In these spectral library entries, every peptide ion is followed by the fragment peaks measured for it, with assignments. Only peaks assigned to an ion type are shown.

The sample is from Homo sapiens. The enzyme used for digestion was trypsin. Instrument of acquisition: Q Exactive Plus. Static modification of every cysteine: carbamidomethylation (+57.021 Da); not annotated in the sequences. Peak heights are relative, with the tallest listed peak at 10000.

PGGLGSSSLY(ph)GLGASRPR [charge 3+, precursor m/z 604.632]
- 127.087[1276] [a2+]
- 143.117[790] [internal-GL-CO]
- 155.081[2455] [b2+]
- 171.113[269] [internal-GL]
- 175.119[820] [y1+]
- 212.103[5234] [b3+]
- 216.042[269] [immonium Y(ph)]
- 228.134[287] [internal-GGL]
- 255.143[162] [y2-NH3+]
- 258.156[201] [y4++]
- 272.171[2590] [y2+]
- 293.673[204] [y5++]
- 297.191[3560] [a4+]
- 322.185[1459] [y6++]
- 325.186[1097] [b4+]
- 354.212[687] [a5+]
- 378.726[251] [y7++]
- 382.209[214] [b5+]
- 407.239[2734] [y8++]
- 498.275[595] [y4-NH3+]
- 515.303[563] [y4+]
- 528.753[300] [y9++]
- 585.295[1393] [y10++]
- 598.630[770] [precursor-H2O+++]
- 626.342[1396] [y6-NH3+]
- 628.810[2231] [y11++]
- 643.364[1902] [y6+]
- 663.319[602] [y12-H2O++]
- 672.327[3013] [y12++]
- 715.840[3450] [y13++]
- 735.347[2465] [y14-H2O++]
- 744.353[9438] [y14++]
- 796.441[916] [y8-NH3+]
- 800.896[754] [y15++]
- 801.402[1270] [y15++ isotope]
- 813.471[1420] [y8+]
- 829.405[3994] [y16++]
- 848.911[2734] [y17-H2O++]
- 857.916[10000] [y17++]
- 1056.496[2085] [y9+]
Assignment confidence: very likely, 95%

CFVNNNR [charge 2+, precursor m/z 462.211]
- 120.081[1299] [immonium F]
- 133.043[1425] [a1+]
- 175.119[1098] [y1+]
- 229.092[267] [internal-NN]
- 280.111[8758] [a2+]
- 289.161[445] [y2+]
- 308.104[1155] [b2+]
- 386.174[409] [y3-NH3+]
- 403.204[893] [y3+]
- 500.220[953] [y4-NH3+]
- 517.247[6656] [y4+]
- 616.315[10000] [y5+]
- 763.382[2436] [y6+]
Assignment confidence: near certain, 99%

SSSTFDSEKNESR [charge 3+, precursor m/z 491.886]
- 120.081[10000] [immonium F]
- 147.077[6792] [a2+]
- 157.061[1080] [b2-H2O+]
- 175.071[3840] [b2+]
- 189.087[1113] [internal-ST]
- 262.150[3855] [y2+]
- 391.193[1123] [y3+]
- 425.206[2275] [y7++]
- 459.219[2852] [internal-SEKN]
- 482.722[1411] [y8++]
- 505.237[5288] [y4+]
- 556.254[6201] [y9++]
- 606.774[4177] [y10++]
- 633.332[4160] [y5+]
- 650.296[6279] [y11++]
- 849.404[5396] [y7+]
- 964.433[7515] [y8+]
Assignment confidence: near certain, 99%